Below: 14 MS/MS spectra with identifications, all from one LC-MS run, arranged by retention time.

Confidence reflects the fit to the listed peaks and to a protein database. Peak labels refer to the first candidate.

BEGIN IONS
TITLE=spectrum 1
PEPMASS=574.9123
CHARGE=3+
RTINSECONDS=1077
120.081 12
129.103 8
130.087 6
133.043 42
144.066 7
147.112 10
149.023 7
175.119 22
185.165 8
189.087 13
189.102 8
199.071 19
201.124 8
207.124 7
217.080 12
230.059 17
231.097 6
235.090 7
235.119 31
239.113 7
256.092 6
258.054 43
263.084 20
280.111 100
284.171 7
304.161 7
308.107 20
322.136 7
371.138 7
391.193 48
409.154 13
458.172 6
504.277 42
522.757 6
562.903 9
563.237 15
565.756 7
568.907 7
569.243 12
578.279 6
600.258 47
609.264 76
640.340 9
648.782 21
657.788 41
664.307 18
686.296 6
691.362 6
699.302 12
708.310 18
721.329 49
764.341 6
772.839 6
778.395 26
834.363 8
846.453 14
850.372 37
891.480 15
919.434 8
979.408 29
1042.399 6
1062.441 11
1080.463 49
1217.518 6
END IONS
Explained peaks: 120.081 (imm. F), 133.043 (a1), 175.119 (y1), 189.087 (SE-CO internal), 199.071 (SE-H2O internal), 201.124 (LS internal), 207.124 (PH-CO internal), 217.080 (SE internal), 231.097 (TE internal), 235.119 (PH internal), 239.113 (HT internal), 280.111 (a2), 304.161 (y2), 308.107 (b2), 322.136 (b5 2+), 391.193 (y3), 409.154 (b3), 504.277 (y4), 568.907 (parent-H2O 3+), 569.243 (parent-H2O 3+ M+1), 600.258 (y10-H2O 2+), 609.264 (y10 2+), 648.782 (y11-H2O 2+), 657.788 (y11 2+), 664.307 (y5), 699.302 (y12-H2O 2+), 708.310 (y12 2+), 721.329 (y6), 772.839 (y13-H2O 2+), 850.372 (y7), 979.408 (y8), 1062.441 (y9-H2O), 1080.463 (y9), 1217.518 (y10)
Call: C(cam)FTPHTEEGC(cam)LSER
Match confidence: confident, 99%
PTMs: carbamidomethylation on C1 and carbamidomethylation on C10 | Molecular formula: C70H107N21O26S2 | Mass error: +0.8 ppm | Measured neutral mass: 1721.715 Da

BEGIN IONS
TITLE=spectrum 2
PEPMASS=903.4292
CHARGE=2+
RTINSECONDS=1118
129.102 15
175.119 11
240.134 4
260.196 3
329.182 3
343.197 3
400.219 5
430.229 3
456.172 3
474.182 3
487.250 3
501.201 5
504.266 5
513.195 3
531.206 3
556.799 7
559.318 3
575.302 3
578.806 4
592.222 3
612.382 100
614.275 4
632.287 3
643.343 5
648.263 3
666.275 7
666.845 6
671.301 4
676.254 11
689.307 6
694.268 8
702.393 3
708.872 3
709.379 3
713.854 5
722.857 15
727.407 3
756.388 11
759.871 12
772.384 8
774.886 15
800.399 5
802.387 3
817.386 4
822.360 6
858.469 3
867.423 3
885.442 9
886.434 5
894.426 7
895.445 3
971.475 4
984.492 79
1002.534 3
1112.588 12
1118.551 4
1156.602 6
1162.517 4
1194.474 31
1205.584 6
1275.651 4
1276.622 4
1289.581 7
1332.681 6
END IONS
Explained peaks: 175.119 (y1), 456.172 (b5-H2O), 474.182 (b5), 513.195 (b6-H2O), 531.206 (b6), 556.799 (y9 2+), 612.382 (y5), 666.275 (a7), 666.845 (y11 2+), 676.254 (b7-H2O), 694.268 (b7), 727.407 (y6), 759.871 (y13 2+), 817.386 (y14 2+), 822.360 (b8), 894.426 (parent-H2O 2+), 984.492 (y8), 1112.588 (y9), 1194.474 (b11), 1275.651 (y10), 1332.681 (y11)
Call: ATDGEGYKPC(cam)DPQVIR
Match confidence: confident, 99%
PTMs: carbamidomethylation on C10 | Molecular formula: C76H120N22O27S | Mass error: +1.4 ppm | Measured neutral mass: 1804.844 Da

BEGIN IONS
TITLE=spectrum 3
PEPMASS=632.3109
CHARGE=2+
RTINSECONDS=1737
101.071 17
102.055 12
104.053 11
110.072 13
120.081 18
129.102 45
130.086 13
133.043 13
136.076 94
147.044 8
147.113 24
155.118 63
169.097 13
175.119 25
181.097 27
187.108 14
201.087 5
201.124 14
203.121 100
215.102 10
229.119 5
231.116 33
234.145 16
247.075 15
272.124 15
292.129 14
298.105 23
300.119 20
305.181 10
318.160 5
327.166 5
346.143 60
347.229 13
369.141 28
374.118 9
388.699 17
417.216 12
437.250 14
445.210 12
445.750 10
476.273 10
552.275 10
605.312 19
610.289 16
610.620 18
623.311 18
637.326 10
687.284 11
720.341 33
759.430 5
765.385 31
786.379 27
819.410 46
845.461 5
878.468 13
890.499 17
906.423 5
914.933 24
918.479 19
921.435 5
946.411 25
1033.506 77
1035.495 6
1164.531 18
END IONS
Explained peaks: 102.055 (imm. E), 104.053 (imm. M), 129.102 (y1-H2O), 130.086 (y1-NH3), 147.113 (y1), 203.121 (a2), 231.116 (b2), 234.145 (y2), 346.143 (b3), 347.229 (y3), 374.118 (DEE internal), 417.216 (a4), 445.210 (b4), 476.273 (y4), 605.312 (y5), 623.311 (parent-H2O 2+), 720.341 (y6), 819.410 (y7), 918.479 (y8), 1033.506 (y9)
Call: VMDVVDEELSK
Match confidence: confident, 99%
PTMs: none | Molecular formula: C53H90N12O21S | Mass error: +0.7 ppm | Measured neutral mass: 1262.607 Da

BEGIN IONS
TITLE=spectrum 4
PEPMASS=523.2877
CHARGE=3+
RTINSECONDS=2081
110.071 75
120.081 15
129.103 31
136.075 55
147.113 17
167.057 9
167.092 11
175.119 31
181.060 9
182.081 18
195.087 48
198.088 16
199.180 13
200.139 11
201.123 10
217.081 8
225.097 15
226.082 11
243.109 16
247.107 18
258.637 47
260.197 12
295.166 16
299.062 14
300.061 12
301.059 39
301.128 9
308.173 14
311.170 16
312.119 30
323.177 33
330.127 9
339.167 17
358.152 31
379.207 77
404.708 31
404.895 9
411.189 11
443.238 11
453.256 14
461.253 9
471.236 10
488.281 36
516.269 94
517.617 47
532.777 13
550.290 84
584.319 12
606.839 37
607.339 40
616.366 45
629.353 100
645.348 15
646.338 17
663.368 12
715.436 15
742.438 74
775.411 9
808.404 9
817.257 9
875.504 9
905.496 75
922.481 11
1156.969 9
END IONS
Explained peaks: 110.071 (imm. H), 120.081 (imm. F), 136.075 (imm. Y), 167.092 (GH-CO internal), 175.119 (y1), 195.087 (GH internal), 225.097 (b2-H2O), 226.082 (b2-NH3), 243.109 (b2), 258.637 (y4 2+), 301.128 (HY internal), 308.173 (LGH internal), 323.177 (b6-H2O 2+), 339.167 (b3-NH3), 358.152 (GHY internal), 379.207 (y3), 404.708 (b7-H2O 2+), 404.895 (y10 3+), 453.256 (y7 2+), 461.253 (b8-H2O 2+), 471.236 (LGHY internal), 516.269 (y4), 517.617 (parent-NH3 3+), 550.290 (y9 2+), 606.839 (y10 2+), 607.339 (y10 2+ M+1), 629.353 (y5), 645.348 (b6-H2O), 646.338 (b6-NH3), 663.368 (b6), 742.438 (y6), 808.404 (b7-H2O), 905.496 (y7), 922.481 (b8-NH3)
Call: QNLLGHYLIHGFR
Match confidence: confident, 99%
PTMs: none | Molecular formula: C73H110N22O17 | Mass error: -0.4 ppm | Measured neutral mass: 1566.841 Da

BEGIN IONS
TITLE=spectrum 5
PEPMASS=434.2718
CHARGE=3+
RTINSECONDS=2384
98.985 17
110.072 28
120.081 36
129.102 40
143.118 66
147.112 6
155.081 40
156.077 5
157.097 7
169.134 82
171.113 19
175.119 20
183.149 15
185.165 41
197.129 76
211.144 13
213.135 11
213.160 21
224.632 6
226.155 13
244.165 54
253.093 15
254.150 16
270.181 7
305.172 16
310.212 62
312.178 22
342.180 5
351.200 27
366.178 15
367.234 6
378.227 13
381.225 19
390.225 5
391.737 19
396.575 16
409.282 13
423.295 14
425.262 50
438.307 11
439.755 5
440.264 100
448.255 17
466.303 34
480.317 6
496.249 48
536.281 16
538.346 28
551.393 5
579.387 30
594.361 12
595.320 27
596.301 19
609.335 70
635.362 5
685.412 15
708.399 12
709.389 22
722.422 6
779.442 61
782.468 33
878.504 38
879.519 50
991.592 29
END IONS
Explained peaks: 110.072 (imm. H), 129.102 (y1-H2O), 147.112 (y1), 183.149 (a2), 211.144 (b2), 226.155 (y2-H2O), 244.165 (y2), 270.181 (LVG internal), 305.172 (y5 2+), 310.212 (b3), 366.178 (LDH internal), 381.225 (y3), 390.225 (y7 2+), 396.575 (y11 3+), 409.282 (PVLV internal), 423.295 (b4), 439.755 (y8 2+), 466.303 (PVLVG internal), 496.249 (y4), 551.393 (a6), 579.387 (b6), 594.361 (y11 2+), 609.335 (y5), 722.422 (y6), 779.442 (y7), 878.504 (y8), 991.592 (y9)
Call: IPVLVGLLDHPK
Match confidence: confident, 99%
PTMs: none | Molecular formula: C62H105N15O15 | Mass error: +1.6 ppm | Measured neutral mass: 1299.794 Da

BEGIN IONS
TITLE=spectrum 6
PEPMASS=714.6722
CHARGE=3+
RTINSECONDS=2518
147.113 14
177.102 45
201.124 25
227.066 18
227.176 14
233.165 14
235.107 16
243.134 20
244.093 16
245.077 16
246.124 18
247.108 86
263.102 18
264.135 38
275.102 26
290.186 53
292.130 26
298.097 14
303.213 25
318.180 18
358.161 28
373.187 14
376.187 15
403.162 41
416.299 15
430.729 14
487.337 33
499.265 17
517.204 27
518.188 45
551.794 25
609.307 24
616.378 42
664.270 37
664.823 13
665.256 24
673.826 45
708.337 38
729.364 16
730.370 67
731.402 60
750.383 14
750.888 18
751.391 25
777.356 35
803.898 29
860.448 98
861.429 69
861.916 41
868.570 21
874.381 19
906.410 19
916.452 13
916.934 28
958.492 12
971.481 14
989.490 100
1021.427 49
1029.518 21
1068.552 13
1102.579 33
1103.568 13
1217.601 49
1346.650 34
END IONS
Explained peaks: 147.113 (y1), 227.066 (ED-H2O internal), 235.107 (DF-CO internal), 243.134 (LE internal), 244.093 (QD internal), 245.077 (ED internal), 263.102 (DF internal), 264.135 (a2), 275.102 (b2-NH3), 292.130 (b2), 303.213 (y2), 358.161 (LED internal), 376.187 (DFL internal), 403.162 (b3-NH3), 416.299 (y3), 430.729 (y7 2+), 487.337 (y4), 517.204 (b4-H2O), 518.188 (b4-NH3), 551.794 (y9 2+), 609.307 (y10 2+), 616.378 (y5), 664.270 (b5-H2O), 664.823 (y11-H2O 2+), 665.256 (b5-NH3), 673.826 (y11 2+), 708.337 (parent-H2O 3+), 730.370 (y12 2+), 731.402 (y6), 777.356 (b6-H2O), 803.898 (y13 2+), 860.448 (y7), 861.429 (y14 2+), 906.410 (b7-H2O), 916.452 (y15-H2O 2+), 916.934 (y15-NH3 2+), 971.481 (y8-H2O), 989.490 (y8), 1021.427 (b8-H2O), 1102.579 (y9), 1217.601 (y10), 1346.650 (y11)
Call: QYQDFLEDLEEDEAIRK at M+1
Match confidence: probable, 90%
PTMs: none | Molecular formula: C93H141N23O35 | Measured neutral mass: 2140.995 Da (M+1 peak)

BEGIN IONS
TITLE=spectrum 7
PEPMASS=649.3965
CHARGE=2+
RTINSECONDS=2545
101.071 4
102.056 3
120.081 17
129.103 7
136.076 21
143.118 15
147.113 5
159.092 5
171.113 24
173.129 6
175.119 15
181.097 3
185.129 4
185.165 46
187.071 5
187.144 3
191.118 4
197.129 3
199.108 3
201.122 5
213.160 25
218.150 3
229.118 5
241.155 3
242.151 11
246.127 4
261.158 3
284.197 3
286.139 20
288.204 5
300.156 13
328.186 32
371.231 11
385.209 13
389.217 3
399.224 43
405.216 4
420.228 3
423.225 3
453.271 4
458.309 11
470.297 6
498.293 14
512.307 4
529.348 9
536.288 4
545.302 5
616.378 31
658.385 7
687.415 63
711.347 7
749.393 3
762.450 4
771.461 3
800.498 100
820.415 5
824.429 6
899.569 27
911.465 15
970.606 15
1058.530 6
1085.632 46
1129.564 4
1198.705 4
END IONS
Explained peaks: 175.119 (y1), 185.129 (IA internal), 185.165 (a2), 187.071 (DA internal), 201.122 (LD-CO internal), 213.160 (b2), 229.118 (LD internal), 284.197 (AVI internal), 286.139 (DAV internal), 288.204 (y2), 300.156 (LDA internal), 328.186 (b3), 371.231 (a4), 399.224 (b4), 458.309 (y4), 470.297 (a5), 498.293 (b5), 529.348 (y5), 616.378 (y6), 687.415 (y7), 800.498 (y8), 899.569 (y9), 970.606 (y10), 1085.632 (y11)
Call: VLDAVIASAGLLR
Match confidence: confident, 99%
PTMs: none | Molecular formula: C58H104N16O17 | Mass error: +1.5 ppm | Measured neutral mass: 1296.778 Da
Further peaks fit a co-eluting peptide: GLAFSLYQAMAK/2 at m/z 650.34, with 147.113 (y1), 171.113 (b2), 218.150 (y2), 242.151 (b3), 389.217 (b4), 420.228 (y4), 711.347 (y6), 824.429 (y7), 911.465 (y8), 1058.530 (y9), 1129.564 (y10)

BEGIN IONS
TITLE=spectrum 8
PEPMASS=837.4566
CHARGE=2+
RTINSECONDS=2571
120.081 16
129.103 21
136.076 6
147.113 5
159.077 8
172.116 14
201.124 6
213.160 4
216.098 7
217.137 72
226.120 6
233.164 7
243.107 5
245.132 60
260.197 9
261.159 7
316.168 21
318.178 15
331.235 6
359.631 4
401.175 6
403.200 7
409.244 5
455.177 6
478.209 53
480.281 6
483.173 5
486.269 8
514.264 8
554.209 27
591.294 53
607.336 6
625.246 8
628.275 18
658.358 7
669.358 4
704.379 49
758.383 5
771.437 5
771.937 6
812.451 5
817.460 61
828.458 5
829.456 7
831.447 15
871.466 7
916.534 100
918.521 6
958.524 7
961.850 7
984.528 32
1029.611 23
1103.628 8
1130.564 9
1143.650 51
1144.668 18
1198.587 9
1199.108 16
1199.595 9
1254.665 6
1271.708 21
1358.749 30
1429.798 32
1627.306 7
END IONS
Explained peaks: 129.103 (y1-H2O), 147.113 (y1), 159.077 (AS internal), 213.160 (IV internal), 216.098 (SQ internal), 217.137 (a2), 243.107 (QN internal), 245.132 (b2), 261.159 (y2), 316.168 (b3), 318.178 (y3), 401.175 (ASQN internal), 403.200 (b4), 478.209 (y4), 591.294 (y5), 628.275 (b6-NH3), 704.379 (y6), 758.383 (b7), 771.937 (y14 2+), 817.460 (y7), 828.458 (parent-H2O 2+), 916.534 (y8), 1029.611 (y9), 1143.650 (y10), 1271.708 (y11), 1358.749 (y12), 1429.798 (y13)
Call: MLASQNIVIILC(cam)GNK
Match confidence: confident, 99%
PTMs: carbamidomethylation on C12 | Molecular formula: C72H128N20O21S2 | Mass error: -1.1 ppm | Measured neutral mass: 1672.899 Da

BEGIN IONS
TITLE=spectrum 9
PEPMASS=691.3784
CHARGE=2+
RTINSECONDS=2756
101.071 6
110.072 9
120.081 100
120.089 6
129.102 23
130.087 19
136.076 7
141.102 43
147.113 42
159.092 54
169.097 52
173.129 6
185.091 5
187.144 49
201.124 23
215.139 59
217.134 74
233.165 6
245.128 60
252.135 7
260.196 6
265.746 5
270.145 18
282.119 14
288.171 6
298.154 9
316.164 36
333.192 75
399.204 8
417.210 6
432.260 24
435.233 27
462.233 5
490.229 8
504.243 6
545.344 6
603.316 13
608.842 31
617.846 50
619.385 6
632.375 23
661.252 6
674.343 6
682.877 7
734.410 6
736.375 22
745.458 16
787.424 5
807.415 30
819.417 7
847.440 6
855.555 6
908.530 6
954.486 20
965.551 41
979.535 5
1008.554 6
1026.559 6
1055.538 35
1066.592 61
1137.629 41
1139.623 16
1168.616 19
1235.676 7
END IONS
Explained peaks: 120.081 (imm. F), 129.102 (y1-H2O), 130.087 (y1-NH3), 136.076 (imm. Y), 141.102 (PA-CO internal), 147.113 (y1), 159.092 (imm. W), 169.097 (PA internal), 173.129 (LS-CO internal), 201.124 (LS internal), 217.134 (a2), 245.128 (b2), 252.135 (PAT-H2O internal), 270.145 (PAT internal), 288.171 (a3), 298.154 (b3-H2O), 316.164 (b3), 333.192 (y2), 399.204 (b4-H2O), 417.210 (b4), 432.260 (y3), 490.229 (PATGY internal), 545.344 (y4), 603.316 (PATGYL internal), 608.842 (y11-H2O 2+), 617.846 (y11 2+), 632.375 (y5), 745.458 (y6), 908.530 (y7), 965.551 (y8), 1066.592 (y9), 1137.629 (y10)
Call: FPATGYLSIVWK
Match confidence: confident, 99%
PTMs: none | Molecular formula: C69H100N14O16 | Mass error: -1.4 ppm | Measured neutral mass: 1380.742 Da

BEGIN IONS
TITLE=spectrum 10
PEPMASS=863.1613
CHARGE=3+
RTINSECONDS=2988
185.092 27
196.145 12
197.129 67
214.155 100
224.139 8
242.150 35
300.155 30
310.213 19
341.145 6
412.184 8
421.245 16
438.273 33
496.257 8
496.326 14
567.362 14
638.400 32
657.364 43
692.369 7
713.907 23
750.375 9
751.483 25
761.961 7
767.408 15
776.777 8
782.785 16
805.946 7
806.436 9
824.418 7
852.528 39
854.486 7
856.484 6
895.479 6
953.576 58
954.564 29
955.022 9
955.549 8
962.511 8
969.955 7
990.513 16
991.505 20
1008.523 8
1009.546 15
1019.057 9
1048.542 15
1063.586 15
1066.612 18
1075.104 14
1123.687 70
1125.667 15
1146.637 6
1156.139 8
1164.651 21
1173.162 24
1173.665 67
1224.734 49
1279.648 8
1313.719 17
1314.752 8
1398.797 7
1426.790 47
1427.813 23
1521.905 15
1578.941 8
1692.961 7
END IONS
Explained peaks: 185.092 (PS internal), 197.129 (PV internal), 214.155 (a2), 224.139 (b2-H2O), 242.150 (b2), 310.213 (IPV internal), 421.245 (b4-NH3), 438.273 (b4), 496.326 (y4), 567.362 (y5), 638.400 (y6), 751.483 (y7), 852.528 (y8), 953.576 (y9), 1009.546 (y20-H2O 2+), 1048.542 (b10-NH3), 1075.104 (y21 2+), 1123.687 (y11), 1164.651 (y23-NH3 2+), 1173.162 (y23 2+), 1173.665 (y23 2+ M+1), 1224.734 (y12), 1521.905 (y15), 1692.961 (y17)
Call: QIPVLQTNNGPSLTGLTTIAAHLVK at M+1
Match confidence: probable, 90%
PTMs: none | Molecular formula: C115H196N32O35 | Measured neutral mass: 2586.462 Da (M+1 peak)

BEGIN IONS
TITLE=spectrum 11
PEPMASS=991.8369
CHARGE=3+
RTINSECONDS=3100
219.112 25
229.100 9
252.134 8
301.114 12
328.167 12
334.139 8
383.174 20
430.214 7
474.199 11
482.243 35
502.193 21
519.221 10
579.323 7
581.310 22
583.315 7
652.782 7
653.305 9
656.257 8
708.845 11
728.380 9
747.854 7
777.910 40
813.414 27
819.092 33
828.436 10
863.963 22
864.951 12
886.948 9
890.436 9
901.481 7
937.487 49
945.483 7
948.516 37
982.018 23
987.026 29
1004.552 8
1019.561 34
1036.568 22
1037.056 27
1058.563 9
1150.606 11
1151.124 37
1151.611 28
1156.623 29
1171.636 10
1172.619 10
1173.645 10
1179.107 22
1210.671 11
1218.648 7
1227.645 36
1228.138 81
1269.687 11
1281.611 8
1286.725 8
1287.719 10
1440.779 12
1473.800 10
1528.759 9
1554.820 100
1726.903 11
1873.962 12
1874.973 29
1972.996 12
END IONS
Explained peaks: 219.112 (b2), 229.100 (PM internal), 252.134 (PGP internal), 301.114 (ADN internal), 328.167 (PMV internal), 334.139 (FAD internal), 383.174 (PGPM internal), 482.243 (PGPMV internal), 502.193 (b5-NH3), 519.221 (b5), 581.310 (PGPMVV internal), 656.257 (b7-NH3), 777.910 (y14 2+), 828.436 (y15 2+), 863.963 (y16 2+), 937.487 (y17 2+), 948.516 (y8), 987.026 (y18 2+), 1019.561 (y9), 1036.568 (y19 2+), 1150.606 (y21 2+), 1156.623 (y10), 1179.107 (y22 2+), 1218.648 (y23-H2O 2+), 1227.645 (y23 2+), 1228.138 (y23 2+ M+1), 1269.687 (y11), 1554.820 (y14), 1726.903 (y16), 1873.962 (y17), 1874.973 (y17 M+1)
Call: AFADNPGPMVVFATPGMLHAGQSLQIFR at M+1
Match confidence: probable, 90%
PTMs: none | Molecular formula: C135H206N36O36S2 | Measured neutral mass: 2972.489 Da (M+1 peak)

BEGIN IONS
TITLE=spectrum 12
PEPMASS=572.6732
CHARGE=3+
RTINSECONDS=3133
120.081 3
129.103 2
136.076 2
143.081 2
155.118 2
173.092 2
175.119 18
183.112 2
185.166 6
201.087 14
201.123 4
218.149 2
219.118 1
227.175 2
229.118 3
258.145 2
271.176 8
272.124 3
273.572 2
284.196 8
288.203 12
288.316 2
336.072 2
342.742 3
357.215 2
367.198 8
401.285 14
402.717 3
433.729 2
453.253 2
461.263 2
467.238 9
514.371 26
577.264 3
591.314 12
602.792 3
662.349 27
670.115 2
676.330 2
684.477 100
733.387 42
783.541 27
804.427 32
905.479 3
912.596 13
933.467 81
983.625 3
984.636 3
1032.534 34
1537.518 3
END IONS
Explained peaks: 136.076 (imm. Y), 143.081 (AA internal), 173.092 (AE-CO internal), 175.119 (y1), 201.087 (AE internal), 201.123 (EV-CO internal), 227.175 (LI internal), 229.118 (EV internal), 258.145 (b2), 271.176 (y2-NH3), 272.124 (AAE internal), 284.196 (LGL internal), 288.203 (y2), 342.742 (y6 2+), 357.215 (b3), 367.198 (b7 2+), 401.285 (y3), 402.717 (b8 2+), 467.238 (b9 2+), 514.371 (y4), 591.314 (b5), 662.349 (b6), 684.477 (y6), 733.387 (b7), 783.541 (y7), 804.427 (b8), 905.479 (a9), 912.596 (y8), 933.467 (b9), 983.625 (y9), 984.636 (y9 M+1), 1032.534 (b10)
Call: KEVYAAAAEVLGLILR
Match confidence: confident, 99%
PTMs: none | Molecular formula: C79H134N20O22 | Mass error: -0.2 ppm | Measured neutral mass: 1714.998 Da

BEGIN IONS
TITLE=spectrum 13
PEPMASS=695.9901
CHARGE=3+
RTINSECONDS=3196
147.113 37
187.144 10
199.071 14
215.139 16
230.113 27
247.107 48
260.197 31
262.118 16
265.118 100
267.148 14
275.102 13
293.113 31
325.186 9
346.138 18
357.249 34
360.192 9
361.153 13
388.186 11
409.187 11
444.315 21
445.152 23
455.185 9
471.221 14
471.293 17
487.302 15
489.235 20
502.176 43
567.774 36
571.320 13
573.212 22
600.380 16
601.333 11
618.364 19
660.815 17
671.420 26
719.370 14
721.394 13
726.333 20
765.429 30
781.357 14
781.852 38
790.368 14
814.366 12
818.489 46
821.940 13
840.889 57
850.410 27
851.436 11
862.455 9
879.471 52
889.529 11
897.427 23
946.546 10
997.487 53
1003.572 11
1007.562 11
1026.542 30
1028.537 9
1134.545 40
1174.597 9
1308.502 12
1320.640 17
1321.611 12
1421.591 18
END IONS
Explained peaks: 147.113 (y1), 187.144 (y3 2+), 215.139 (LT internal), 230.113 (TQ internal), 260.197 (y2), 265.118 (a2), 275.102 (b2-H2O), 293.113 (b2), 360.192 (y6 2+), 361.153 (TQM internal), 388.186 (b3-H2O), 444.315 (y4), 455.185 (MWH internal), 489.235 (b4-H2O), 567.774 (y9 2+), 660.815 (y10 2+), 719.370 (y6), 726.333 (y11 2+), 781.357 (y12-H2O 2+), 781.852 (y12-NH3 2+), 790.368 (y12 2+), 840.889 (y13 2+), 850.410 (y7), 897.427 (y14 2+), 997.487 (y8), 1134.545 (y9), 1320.640 (y10)
Call: EYLTQMWHFMC(cam)DALIK
Match confidence: confident, 99%
PTMs: carbamidomethylation on C11 | Molecular formula: C95H140N22O25S3 | Mass error: -1.8 ppm | Measured neutral mass: 2084.948 Da

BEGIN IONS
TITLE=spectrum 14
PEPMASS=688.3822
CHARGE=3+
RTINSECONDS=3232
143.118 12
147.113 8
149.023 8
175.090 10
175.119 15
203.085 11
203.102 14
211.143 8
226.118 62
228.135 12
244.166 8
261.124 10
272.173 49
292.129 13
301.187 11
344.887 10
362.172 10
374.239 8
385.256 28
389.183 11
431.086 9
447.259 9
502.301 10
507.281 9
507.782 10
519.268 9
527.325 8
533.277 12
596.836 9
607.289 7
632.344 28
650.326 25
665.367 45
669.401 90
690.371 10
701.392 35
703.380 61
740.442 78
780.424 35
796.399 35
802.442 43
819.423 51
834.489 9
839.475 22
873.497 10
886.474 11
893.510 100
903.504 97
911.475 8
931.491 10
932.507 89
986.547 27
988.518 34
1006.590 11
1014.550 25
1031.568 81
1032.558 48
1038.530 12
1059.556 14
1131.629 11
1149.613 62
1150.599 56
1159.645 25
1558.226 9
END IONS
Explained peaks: 175.119 (y1), 211.143 (b2-NH3), 272.173 (y2), 292.129 (YAG internal), 385.256 (y3), 507.281 (b9-H2O 2+), 507.782 (b9-NH3 2+), 527.325 (b5), 669.401 (y6), 690.371 (b6), 740.442 (y7), 819.423 (b7), 886.474 (y8-NH3), 903.504 (y8), 932.507 (b8), 1014.550 (b9-NH3), 1031.568 (b9), 1159.645 (b10)
Call: KVADLYELVQYAGNIIPR at M+1
Match confidence: probable, 90%
PTMs: none | Molecular formula: C95H152N24O27 | Measured neutral mass: 2062.125 Da (M+1 peak)

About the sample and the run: The sample under study is from Homo sapiens. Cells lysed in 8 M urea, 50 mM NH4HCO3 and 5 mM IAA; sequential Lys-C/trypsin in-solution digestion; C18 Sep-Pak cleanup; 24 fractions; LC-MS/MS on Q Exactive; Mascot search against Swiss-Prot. The sample: run type: fraction series; strain: Hep3B; material: cells; health: hepatocellular carcinoma; method: Q Exactive, data-dependent LC-MS/MS; fraction: fraction 20. Fragmentation method: HCD.